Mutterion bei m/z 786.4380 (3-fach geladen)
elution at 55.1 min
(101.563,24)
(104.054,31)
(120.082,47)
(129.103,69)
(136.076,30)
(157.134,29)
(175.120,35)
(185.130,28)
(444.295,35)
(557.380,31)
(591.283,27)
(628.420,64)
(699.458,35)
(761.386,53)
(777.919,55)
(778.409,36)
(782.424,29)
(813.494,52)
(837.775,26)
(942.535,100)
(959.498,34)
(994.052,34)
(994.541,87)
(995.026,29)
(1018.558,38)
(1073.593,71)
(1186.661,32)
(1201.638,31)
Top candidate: AIQDYGIPSLLLMENAALAVVR, near certain, 99%
Mods: none; Elemental formula: C106H177N27O31S; Calculated monoisotopic mass: 2356.2825 Da; Cleavages seen: 12 of 21; Protein: Bifunctional NAD(P)H-hydrate repair enzyme (nnrE, A0A8S0Y2D9); Protein positions: 16-37; Taxon: Acididesulfobacillus acetoxydans; Observed mass: 2356.292 Da; Stretches of unproven order: A1-I2, Q3-Y5, G6-I7, P8-L11, A19-V21
Labelled peaks:
(101.563,24) (?)
(104.054,31) (immonium M)
(120.082,47) (?)
(129.103,69) (?)
(136.076,30) (immonium Y)
(157.134,29) (a2)
(175.120,35) (y1)
(185.130,28) (b2)
(444.295,35) (y4)
(557.380,31) (y5)
(591.283,27) (b5)
(628.420,64) (y6)
(699.458,35) (y7)
(761.386,53) (b7)
(777.919,55) (?)
(778.409,36) (?)
(782.424,29) (?)
(813.494,52) (y8)
(837.775,26) (?)
(942.535,100) (y9)
(959.498,34) (?)
(994.052,34) (?)
(994.541,87) (?)
(995.026,29) (?)
(1018.558,38) (?)
(1073.593,71) (y10)
(1186.661,32) (y11)
(1201.638,31) (?)

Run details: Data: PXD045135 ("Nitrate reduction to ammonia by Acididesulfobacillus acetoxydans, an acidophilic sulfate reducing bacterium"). Material from Acididesulfobacillus acetoxydans was analysed. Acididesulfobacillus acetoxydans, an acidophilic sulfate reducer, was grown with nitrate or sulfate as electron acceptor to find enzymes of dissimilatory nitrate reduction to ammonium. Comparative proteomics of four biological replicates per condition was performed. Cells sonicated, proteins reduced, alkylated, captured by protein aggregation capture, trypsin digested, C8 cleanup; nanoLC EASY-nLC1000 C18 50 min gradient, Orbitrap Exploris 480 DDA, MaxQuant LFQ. Sample conditions: strain: DSM 29876; material: cells; medium: anoxic basal medium with glycerol and yeast extract; time: mid-exponential phase; treatment: nitrate as electron acceptor (20 mM nitrate). The proteins had been digested by trypsin. Mass spectrometer: Orbitrap Exploris 480. Fragmentation method: HCD.